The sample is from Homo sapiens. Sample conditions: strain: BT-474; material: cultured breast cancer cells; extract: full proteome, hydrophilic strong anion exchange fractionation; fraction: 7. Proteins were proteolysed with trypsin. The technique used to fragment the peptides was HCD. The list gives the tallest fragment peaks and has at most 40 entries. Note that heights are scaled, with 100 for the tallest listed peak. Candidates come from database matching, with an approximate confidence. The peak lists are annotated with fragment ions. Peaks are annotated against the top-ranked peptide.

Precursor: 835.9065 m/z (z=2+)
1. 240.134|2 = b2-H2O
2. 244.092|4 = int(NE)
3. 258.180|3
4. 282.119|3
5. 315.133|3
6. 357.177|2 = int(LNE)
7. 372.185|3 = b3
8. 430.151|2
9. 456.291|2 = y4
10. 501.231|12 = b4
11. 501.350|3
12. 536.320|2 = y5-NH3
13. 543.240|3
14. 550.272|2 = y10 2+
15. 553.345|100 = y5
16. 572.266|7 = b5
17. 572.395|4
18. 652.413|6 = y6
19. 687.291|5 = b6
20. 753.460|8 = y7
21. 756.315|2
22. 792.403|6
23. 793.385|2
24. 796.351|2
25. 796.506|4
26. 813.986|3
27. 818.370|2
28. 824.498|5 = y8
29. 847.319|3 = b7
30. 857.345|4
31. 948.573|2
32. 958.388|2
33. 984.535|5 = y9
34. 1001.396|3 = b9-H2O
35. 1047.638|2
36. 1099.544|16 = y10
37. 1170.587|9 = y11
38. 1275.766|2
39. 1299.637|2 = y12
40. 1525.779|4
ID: [+43.0058]-TLNEADC[+57.0215]ATVPPAIR
Assignment confidence: 0.99
Could also be: none found
Mods: carbamylation on the N-terminus and carbamidomethylation on C7
Precursor error: -6.5 ppm
Bond coverage: 9 of 14
Protein match: Succinate dehydrogenase [ubiquinone] flavoprotein subunit, mitochondrial (SDHA, P31040)
Residues: 648-662
Protein's organism: Homo sapiens
Order taken from the database: T1-N3, P12-R15